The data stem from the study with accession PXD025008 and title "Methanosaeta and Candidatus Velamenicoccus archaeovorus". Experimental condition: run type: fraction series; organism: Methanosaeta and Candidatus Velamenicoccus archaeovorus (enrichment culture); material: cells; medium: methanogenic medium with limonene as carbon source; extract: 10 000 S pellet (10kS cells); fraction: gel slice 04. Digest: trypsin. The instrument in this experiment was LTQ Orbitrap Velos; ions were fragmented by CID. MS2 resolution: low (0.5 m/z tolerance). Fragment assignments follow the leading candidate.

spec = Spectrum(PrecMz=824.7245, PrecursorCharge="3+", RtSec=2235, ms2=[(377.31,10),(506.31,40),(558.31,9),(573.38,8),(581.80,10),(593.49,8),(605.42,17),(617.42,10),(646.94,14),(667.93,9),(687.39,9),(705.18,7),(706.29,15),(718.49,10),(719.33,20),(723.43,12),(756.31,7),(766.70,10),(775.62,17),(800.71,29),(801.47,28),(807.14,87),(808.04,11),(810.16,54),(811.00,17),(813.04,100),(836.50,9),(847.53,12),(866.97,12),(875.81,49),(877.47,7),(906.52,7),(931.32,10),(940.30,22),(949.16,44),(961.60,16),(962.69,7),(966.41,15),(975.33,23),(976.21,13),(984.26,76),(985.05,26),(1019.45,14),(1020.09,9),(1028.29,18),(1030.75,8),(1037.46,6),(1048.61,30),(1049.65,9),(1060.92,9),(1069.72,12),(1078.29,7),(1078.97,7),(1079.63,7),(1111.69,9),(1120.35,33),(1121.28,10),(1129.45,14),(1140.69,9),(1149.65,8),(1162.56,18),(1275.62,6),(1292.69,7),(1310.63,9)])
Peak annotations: 377.31 = y3 | 506.31 = y4 | 558.31 = b6-H2O | 581.80 = y10++ | 605.42 = y5 | 617.42 = y11++ | 646.94 = b13-H2O++ | 667.93 = y12++ | 718.49 = y13++ | 719.33 = y6 | 723.43 = b7 | 756.31 = b15++ | 775.62 = y14++ | 810.16 = y15-H2O++ | 836.50 = b8 | 847.53 = y7 | 875.81 = y16++ | 877.47 = b17++ | 906.52 = b9-NH3 | 949.16 = y17++ | 961.60 = y8 | 962.69 = y8 13C | 984.26 = b19++ | 1028.29 = y19++ | 1037.46 = b10 | 1048.61 = y9 | 1049.65 = y9 13C | 1069.72 = y20-H2O++ | 1078.97 = y20++ | 1129.45 = y21++ | 1140.69 = b22-H2O++ | 1149.65 = b22++ | 1162.56 = y10 | 1292.69 = b13-H2O | 1310.63 = b13
Best hit: NTTTSAFLSNTTANSNQNVETTR
Confidence: high
PTMs: none; Elemental formula: C99H162N32O42; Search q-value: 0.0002; Neutral mass: 2471.152 Da